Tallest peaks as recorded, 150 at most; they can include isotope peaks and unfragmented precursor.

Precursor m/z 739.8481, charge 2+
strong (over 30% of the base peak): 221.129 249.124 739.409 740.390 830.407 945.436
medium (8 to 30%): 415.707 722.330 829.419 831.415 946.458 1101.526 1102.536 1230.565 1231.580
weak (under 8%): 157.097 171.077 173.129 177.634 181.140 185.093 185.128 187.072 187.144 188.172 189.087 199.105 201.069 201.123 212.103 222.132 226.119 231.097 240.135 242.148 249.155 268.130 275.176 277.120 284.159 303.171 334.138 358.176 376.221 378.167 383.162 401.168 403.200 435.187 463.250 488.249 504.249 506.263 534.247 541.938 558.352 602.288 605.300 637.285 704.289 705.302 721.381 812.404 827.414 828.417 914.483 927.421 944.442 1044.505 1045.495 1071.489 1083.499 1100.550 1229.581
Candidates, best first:
1. TFEGVDPQTTSMR(+10) [very high, 99%]
Modified residues: a heavy SILAC label on R13
Molecular formula: C55[13C]6H97N13[15N]4O23S
Bond coverage: 9 of 12
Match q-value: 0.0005
From protein: Rab GDP dissociation inhibitor alpha (GDI1, P31150)
Residues: 157-169
Protein's organism: Homo sapiens
Measured neutral mass: 1477.682 Da
Assigned peaks:
mz,ion
185.128,y1
403.200,y3
504.249,y4
605.300,y5
830.407,y7
415.707,y7++
945.436,y8
1044.505,y9
1101.526,y10
1230.565,y11
249.124,b2
378.167,b3
435.187,b4
358.176,y6-H2O++
812.404,y7-H2O
927.421,y8-H2O
221.129,a2
157.097,internal-GV
171.077,internal-TS-H2O
187.072,internal-EG
189.087,internal-TS
226.119,internal-PQ
277.120,internal-FE
334.138,internal-FEG
401.168,internal-EGVD
222.132,a2 isotope
831.415,y7 isotope
1102.536,y10 isotope

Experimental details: The sample was prepared from Homo sapiens. Sample details: strain: HAP1; material: cells; dose: 5 µM; time: 4 hours; extract: diGly (ubiquitin remnant) peptide enrichment. Enzyme used for proteolysis: trypsin. How were the spectra acquired? On Q Exactive Plus, using HCD.